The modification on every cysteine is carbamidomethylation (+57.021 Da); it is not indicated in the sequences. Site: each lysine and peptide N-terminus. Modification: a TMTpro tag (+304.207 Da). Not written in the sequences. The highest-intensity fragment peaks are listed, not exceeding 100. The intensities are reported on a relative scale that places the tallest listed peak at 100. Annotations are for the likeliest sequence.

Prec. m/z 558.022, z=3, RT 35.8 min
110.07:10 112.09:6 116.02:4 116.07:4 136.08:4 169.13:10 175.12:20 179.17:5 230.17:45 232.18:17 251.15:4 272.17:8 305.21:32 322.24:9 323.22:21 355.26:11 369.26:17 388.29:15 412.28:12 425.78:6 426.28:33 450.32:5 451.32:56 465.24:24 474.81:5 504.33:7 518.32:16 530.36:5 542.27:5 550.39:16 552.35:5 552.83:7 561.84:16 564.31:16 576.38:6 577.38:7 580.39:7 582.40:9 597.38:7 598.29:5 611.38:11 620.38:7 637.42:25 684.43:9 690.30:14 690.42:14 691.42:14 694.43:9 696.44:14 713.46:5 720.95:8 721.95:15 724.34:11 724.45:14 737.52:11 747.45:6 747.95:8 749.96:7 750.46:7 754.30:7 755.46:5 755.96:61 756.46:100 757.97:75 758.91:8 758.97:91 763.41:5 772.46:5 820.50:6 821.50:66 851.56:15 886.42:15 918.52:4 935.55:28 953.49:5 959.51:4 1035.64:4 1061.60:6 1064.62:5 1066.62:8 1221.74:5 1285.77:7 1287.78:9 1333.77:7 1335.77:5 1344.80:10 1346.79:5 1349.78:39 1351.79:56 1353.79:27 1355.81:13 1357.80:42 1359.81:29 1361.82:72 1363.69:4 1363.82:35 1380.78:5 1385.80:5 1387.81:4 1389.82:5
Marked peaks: 821.50: y5, 451.32: y1, 426.28: b2++, 305.21: cleaved tag, 935.55: y6, 637.42: y3, 369.26: b1++, 518.32: b4++, 550.39: y2, 561.84: b5++, 851.56: b2, 724.45: y4, 737.52: b1, 611.38: b6++, 552.83: b5-H2O++, 474.81: b3++, 552.35: precursor-NH3+++, 1221.74: b6, 1035.64: b4, 918.52: y6-NH3
Assignment: KNPSSVK - almost certain
Modifications: only the fixed ones; Calculated mass: 1671.0501 Da; Explained intensity: 24%; Protein: Protein VAC14 homolog (VAC14, Q08AM6); Location: 249-255; Order not fixed by the main ion series: none

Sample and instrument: Species sampled: Homo sapiens. Proteolysis was carried out with trypsin. The spectra come from Orbitrap Exploris 480, and fragmentation was by HCD.